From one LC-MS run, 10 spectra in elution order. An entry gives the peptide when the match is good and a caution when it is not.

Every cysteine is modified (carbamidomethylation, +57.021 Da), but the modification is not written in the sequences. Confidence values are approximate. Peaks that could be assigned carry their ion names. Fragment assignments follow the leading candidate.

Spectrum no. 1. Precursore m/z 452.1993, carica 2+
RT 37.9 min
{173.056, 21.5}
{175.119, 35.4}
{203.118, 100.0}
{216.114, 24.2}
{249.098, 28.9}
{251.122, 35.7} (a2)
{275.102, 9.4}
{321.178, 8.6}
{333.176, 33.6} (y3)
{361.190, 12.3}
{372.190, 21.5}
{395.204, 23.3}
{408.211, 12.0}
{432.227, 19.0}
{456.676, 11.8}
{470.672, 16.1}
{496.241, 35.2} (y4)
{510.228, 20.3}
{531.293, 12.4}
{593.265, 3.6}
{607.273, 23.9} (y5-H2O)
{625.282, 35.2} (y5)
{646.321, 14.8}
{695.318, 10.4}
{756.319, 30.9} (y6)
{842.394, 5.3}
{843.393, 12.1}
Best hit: FMEYGEK - fairly high
PTMs: none
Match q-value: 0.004
Measured neutral mass: 902.384 Da

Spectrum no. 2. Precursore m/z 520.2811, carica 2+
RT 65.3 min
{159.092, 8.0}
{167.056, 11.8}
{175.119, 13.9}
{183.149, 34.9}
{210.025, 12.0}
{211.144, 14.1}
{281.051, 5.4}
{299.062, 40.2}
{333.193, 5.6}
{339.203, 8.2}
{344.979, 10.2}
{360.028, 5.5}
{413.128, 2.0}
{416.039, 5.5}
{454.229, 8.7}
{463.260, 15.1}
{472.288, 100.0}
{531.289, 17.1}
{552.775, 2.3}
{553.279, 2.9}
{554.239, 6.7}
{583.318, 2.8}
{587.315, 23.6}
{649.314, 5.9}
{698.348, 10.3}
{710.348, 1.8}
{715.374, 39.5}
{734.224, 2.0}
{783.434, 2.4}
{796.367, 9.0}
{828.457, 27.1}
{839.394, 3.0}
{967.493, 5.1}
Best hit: not identified
Measured neutral mass: 1038.548 Da

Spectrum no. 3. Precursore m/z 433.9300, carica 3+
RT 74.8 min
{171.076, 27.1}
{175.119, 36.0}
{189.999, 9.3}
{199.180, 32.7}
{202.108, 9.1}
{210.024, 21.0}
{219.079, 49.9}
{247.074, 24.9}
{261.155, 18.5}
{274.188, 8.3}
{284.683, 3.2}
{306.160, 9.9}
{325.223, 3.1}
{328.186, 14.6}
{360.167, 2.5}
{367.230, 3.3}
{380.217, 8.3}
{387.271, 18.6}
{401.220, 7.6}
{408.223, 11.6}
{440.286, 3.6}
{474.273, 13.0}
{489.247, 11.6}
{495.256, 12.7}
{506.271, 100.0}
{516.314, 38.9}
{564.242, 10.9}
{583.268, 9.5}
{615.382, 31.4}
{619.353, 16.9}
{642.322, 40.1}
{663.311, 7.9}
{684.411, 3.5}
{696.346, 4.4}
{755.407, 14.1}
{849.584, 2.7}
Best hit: no reliable match
Measured neutral mass: 1298.768 Da

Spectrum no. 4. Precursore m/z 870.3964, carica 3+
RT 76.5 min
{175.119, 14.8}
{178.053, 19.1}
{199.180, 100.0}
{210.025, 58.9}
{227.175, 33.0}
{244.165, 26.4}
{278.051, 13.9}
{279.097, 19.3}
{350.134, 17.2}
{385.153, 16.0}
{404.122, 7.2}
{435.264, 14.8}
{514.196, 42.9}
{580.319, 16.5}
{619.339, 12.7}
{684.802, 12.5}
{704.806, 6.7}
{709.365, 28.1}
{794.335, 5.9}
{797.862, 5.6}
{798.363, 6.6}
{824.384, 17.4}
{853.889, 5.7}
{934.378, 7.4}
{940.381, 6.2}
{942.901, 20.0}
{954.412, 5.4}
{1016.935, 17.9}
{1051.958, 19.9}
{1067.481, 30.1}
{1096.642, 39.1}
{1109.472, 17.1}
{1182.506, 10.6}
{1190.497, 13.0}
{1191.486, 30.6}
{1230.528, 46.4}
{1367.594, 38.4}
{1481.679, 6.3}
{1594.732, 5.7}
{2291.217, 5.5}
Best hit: unassigned
Measured neutral mass: 2608.167 Da

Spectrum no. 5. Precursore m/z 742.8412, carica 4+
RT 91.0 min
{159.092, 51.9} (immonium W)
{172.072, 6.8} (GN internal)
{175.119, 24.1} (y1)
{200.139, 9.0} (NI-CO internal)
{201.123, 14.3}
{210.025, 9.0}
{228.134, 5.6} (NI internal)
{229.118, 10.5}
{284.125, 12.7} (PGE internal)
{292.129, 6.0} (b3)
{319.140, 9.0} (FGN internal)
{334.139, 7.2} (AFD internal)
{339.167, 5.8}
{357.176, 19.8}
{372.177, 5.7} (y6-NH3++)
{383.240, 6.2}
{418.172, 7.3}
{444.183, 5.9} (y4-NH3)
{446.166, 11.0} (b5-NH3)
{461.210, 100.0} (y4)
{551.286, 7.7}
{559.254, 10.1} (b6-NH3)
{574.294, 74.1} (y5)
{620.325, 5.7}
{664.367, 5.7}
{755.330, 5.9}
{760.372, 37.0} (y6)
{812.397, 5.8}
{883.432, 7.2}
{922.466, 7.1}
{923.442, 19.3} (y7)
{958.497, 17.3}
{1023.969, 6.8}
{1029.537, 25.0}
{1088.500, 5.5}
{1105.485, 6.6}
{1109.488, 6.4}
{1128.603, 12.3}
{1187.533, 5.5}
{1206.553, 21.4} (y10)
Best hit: SGFGNIAFDVGKGHCNTPGEYWLGNDR - fairly high
PTMs: only the fixed ones
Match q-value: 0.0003
Protein: Fibrinogen beta chain (LOC106578170, A0A1S3NAJ7)
Position in protein: 297-323
Measured neutral mass: 2967.336 Da
Looks chimeric with: DLQVAGEFLEHVK (2+), giving b2 229.118, b3 357.176, y3 383.240, y8 958.497, y9 1029.537, y10 1128.603

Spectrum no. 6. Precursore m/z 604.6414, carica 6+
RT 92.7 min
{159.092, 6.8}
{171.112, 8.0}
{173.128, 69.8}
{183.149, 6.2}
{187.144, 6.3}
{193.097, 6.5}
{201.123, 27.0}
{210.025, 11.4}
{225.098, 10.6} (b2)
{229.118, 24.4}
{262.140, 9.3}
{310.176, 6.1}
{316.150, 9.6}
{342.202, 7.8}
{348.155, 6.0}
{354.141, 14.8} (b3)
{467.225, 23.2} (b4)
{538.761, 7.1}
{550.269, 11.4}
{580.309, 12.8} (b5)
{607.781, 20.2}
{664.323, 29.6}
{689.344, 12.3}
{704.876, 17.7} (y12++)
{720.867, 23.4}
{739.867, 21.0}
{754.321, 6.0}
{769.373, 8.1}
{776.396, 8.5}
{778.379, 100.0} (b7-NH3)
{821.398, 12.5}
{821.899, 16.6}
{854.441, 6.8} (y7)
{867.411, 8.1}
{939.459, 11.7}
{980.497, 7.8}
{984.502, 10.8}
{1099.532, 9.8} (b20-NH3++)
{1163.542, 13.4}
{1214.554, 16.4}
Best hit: SHELISQAQGYLEEGKTEITPLTDKIQEHAEK - fairly high
PTMs: none
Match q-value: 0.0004
Protein: Type-4 ice-structuring protein LS-12 (AFP4, B9EPP5)
Position in protein: 47-78
Measured neutral mass: 3621.805 Da

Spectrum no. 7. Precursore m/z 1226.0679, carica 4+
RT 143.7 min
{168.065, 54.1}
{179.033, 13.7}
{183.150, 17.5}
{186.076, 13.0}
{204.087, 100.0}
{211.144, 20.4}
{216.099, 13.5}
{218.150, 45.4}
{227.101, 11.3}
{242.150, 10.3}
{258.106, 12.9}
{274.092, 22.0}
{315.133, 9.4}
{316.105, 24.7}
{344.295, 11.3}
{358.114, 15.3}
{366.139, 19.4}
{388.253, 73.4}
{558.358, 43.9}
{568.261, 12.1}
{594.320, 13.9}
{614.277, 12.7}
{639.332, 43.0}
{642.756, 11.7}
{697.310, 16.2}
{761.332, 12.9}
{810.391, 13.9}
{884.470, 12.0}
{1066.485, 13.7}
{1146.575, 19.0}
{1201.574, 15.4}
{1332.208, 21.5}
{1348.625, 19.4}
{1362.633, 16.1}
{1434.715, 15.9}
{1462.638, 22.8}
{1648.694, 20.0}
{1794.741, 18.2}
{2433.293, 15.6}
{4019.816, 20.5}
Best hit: not identified
Measured neutral mass: 4900.242 Da

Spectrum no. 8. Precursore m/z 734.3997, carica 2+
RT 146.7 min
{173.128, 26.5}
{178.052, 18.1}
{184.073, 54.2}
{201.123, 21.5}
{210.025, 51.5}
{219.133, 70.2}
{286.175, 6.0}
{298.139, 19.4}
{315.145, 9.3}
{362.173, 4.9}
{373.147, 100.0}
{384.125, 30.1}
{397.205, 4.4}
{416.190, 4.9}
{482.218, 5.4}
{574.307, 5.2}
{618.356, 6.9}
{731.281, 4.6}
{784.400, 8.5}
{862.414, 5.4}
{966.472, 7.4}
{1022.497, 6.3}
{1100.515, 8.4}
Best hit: unknown
Measured neutral mass: 1466.785 Da

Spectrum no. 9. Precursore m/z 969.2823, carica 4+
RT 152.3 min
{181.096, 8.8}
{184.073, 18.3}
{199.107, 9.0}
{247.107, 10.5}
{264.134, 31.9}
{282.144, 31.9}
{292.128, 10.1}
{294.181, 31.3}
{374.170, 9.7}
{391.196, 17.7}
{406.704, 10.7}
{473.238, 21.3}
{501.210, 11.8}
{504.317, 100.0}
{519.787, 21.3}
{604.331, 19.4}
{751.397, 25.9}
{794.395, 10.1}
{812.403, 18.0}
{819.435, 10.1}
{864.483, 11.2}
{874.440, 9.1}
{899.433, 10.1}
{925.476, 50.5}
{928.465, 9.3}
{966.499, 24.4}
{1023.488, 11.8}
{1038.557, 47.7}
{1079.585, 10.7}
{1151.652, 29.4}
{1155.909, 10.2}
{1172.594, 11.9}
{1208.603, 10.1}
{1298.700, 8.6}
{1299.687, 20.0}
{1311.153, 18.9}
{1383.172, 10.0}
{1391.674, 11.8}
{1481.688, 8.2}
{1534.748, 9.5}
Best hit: no reliable match
Measured neutral mass: 3873.100 Da

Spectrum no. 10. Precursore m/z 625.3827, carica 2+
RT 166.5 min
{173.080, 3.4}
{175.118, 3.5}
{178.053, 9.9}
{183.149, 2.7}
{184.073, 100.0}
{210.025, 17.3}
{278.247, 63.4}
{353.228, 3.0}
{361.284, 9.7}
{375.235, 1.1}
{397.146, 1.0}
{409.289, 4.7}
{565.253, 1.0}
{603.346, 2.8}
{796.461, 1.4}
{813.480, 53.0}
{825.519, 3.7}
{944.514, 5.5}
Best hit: unknown
Measured neutral mass: 1248.751 Da

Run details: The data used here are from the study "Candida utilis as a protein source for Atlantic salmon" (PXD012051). Source organism: Salmo salar. Sample conditions: material: blood plasma. For digestion, trypsin was used. Acquisition instrument: Q Exactive.